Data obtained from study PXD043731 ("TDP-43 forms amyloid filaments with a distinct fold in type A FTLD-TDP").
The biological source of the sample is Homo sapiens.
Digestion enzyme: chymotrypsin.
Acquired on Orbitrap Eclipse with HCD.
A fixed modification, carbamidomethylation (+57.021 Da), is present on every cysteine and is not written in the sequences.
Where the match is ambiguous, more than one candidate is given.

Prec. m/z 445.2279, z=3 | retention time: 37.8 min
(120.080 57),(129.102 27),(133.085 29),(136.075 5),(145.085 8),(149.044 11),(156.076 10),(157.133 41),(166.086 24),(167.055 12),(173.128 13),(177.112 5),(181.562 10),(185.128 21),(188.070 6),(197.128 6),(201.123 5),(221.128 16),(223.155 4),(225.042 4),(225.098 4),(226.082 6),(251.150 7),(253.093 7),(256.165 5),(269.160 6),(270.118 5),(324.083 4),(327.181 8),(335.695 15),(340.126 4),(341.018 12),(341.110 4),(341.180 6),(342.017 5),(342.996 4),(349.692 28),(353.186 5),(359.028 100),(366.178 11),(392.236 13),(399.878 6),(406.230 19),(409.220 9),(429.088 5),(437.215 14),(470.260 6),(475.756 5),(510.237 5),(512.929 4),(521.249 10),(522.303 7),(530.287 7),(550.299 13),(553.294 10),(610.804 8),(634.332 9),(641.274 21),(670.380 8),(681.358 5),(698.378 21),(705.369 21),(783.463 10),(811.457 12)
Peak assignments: 120.080 (immonium F), 349.692 (b6++), 166.086 (y1), 698.378 (b6), 406.230 (b7++), 811.457 (b7), 783.463 (a7), 670.380 (a6), 530.287 (b4), 341.180 (b6-NH3++), 470.260 (b8++), 681.358 (b6-NH3)
Ranking:
- KMRNPAIQNDF (prob. 0.99)
Elemental formula: C57H92N18O17S
Calculated mass: 1332.6609 Da
Share of listed intensity explained: 25%
Backbone bonds with an ion: 5 of 10
Source protein: CYFIP-related Rac1 interactor A (CYRIA, Q9H0Q0)
Protein's organism: Homo sapiens
Neutral mass: 1332.662 Da